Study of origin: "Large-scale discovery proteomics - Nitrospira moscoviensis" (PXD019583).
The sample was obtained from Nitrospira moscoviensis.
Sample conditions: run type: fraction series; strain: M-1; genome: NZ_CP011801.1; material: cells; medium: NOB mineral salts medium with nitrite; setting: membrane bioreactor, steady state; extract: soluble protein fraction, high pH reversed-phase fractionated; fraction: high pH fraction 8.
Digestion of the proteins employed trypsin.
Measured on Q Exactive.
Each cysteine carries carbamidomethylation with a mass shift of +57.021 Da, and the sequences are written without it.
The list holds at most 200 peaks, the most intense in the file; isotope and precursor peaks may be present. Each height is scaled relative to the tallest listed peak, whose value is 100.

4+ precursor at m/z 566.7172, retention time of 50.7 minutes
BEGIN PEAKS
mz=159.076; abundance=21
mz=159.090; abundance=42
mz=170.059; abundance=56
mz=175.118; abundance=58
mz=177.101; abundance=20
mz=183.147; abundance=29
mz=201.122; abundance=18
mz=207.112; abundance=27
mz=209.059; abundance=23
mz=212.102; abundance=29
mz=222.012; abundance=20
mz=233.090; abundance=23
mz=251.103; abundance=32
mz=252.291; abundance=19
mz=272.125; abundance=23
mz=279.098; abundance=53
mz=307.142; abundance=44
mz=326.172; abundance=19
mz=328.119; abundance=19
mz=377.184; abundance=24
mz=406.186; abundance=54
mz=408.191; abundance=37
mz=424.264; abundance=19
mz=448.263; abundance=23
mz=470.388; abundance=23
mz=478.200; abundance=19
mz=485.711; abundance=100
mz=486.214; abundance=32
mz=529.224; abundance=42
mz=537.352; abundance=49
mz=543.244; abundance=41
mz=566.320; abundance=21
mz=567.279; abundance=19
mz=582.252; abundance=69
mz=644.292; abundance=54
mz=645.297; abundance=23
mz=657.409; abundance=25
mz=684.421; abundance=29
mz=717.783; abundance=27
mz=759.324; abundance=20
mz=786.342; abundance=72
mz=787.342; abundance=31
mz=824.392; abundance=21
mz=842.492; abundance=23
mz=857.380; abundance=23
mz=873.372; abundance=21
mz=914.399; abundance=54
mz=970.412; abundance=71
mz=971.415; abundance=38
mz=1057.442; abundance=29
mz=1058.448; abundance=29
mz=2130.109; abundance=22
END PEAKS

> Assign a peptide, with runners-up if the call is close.
#1 YDSSFTWCCSPNDTHACR	99%

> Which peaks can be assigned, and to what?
[(485.71, "y_8^2"), (970.41, "y_8"), (175.12, "y_1"), (644.29, "y_5"), (406.19, "y_3"), (279.10, "b_2"), (159.09, "imm W"), (529.22, "y_9^2"), (543.24, "y_4"), (971.42, "y_8 M+1"), (251.10, "a_2"), (486.21, "y_8^2 M+1"), (212.10, "internal PN"), (1057.44, "y_9"), (1058.45, "y_9 M+1"), (272.13, "y_4^2"), (645.30, "y_5 M+1"), (873.37, "y_7"), (759.32, "y_6")]
Probably mixed in: GRPILFTGAGFSSTCK (3+, m/z 566.96): y_2 307.14, y_3 408.19, b_4 424.26, b_5 537.35, y_5 582.25, b_6 684.42, y_7 786.34, y_8 857.38, y_9 914.40